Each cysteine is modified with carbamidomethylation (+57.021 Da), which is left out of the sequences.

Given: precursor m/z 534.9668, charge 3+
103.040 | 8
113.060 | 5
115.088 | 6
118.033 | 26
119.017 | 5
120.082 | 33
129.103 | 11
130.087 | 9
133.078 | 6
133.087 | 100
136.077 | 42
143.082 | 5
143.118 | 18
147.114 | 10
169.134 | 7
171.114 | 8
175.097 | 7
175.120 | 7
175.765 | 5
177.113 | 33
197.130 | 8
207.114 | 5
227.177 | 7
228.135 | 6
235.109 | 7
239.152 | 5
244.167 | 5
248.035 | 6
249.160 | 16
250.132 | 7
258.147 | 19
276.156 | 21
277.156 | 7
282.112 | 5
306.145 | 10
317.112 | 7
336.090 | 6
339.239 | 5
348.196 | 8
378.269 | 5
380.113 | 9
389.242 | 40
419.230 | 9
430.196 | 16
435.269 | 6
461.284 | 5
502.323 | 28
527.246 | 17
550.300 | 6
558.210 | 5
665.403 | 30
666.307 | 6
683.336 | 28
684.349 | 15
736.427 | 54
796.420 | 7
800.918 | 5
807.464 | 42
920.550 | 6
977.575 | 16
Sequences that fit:
1) LNDSPVGLAAYILEK, secure
Elemental formula: C73H119N17O23; Monoisotopic mass: 1601.8665 Da; Precursor error: +7.5 ppm; Matched intensity: 58%; Cleavages seen: 11 of 14; From protein: Epoxide hydrolase 1 (EPHX1, P07099); Protein positions: 314-328; Species: Homo sapiens
Ion assignments:
internal AA-CO	115.088
y1-H2O	129.103
y1-NH3	130.087
Y immonium	136.077
internal AA	143.082
internal GL-CO	143.118
y1	147.114
internal PV-CO	169.134
internal GL	171.114
internal PV	197.130
internal AY-CO	207.114
internal IL	227.177
b2	228.135
internal AY	235.109
internal YI-CO	249.160
y2-H2O	258.147
y2	276.156
internal YI	277.156
internal AAY	306.145
internal NDS	317.112
y3	389.242
internal LAAY	419.230
b4	430.196
y4	502.323
b5	527.246
b7-NH3	666.307
b7	683.336
y6	736.427
b8	796.420
y7	807.464
y8	920.550
y9	977.575

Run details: The sample material stems from Homo sapiens. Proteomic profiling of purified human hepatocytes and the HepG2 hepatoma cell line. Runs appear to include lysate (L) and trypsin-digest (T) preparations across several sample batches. For these spectra the fragmentation method was HCD.